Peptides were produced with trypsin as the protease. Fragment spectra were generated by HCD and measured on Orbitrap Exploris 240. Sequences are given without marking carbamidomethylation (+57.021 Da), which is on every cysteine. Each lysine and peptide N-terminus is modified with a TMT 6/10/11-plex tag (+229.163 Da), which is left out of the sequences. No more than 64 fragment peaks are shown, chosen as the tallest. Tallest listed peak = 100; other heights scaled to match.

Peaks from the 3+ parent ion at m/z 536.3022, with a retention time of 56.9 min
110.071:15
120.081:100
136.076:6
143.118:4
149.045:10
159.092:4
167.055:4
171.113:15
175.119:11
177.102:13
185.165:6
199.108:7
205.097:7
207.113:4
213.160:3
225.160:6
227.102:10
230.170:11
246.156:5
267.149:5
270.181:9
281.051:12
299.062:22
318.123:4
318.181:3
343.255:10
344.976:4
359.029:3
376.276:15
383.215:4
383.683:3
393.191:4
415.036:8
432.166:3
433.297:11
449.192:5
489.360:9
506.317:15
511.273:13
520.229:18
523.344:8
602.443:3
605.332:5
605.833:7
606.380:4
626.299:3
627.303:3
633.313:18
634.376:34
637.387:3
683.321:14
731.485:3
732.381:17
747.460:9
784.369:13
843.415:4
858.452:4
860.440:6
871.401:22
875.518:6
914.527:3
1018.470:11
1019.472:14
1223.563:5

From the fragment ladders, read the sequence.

For precursor m/z 536.3022 and charge 3+: neutral mass 1605.885 Da.

y ions, from the C-terminus, starting at water plus a proton (19.018):
y1 175.119: +156.101 = R
y3 449.192: +274.073 = a gap that may be C(+57.02) + N (this step gives no order)
y4 520.229: +71.037 = A
y5 633.313: +113.084 = L/I
y6 732.381: +99.068 = V
y7 860.440: +128.059 = Q
Whole peptide (MH+) minus the last y ion: 746.45 = a gap that may be C(+57.02) + K(+229.16), after taking off the terminal +229.16 (this step gives no order)

From a start of one proton (1.007), the b ions read from the N-terminal end:
b1 343.255: +342.248 = L/I with the terminal +229.16
b2 506.317: +163.062 = Y
b3 634.376: +128.059 = Q
b4 747.460: +113.084 = L/I
b5 875.518: +128.058 = Q

These singly charged ions give only part of the sequence: LYQLQVLA<274.073>R. Any L could be I.

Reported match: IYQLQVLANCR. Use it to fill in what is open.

Gap 274.073 -> NC(+57.02) (274.074)
The peptide's calculated mass is 1605.886 Da.

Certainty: high
Ion assignments: imm(Y) 136.076 | y1 175.119 | cleaved tag 230.170 | y2-17 318.123 | b1 343.255 | y3-17 432.166 | y3 449.192 | b2 506.317 | y4 520.229 | a3 606.380 | y5 633.313 | b3 634.376 | y6 732.381 | b4 747.460 | y7-17 843.415 | y7 860.440 | b5 875.518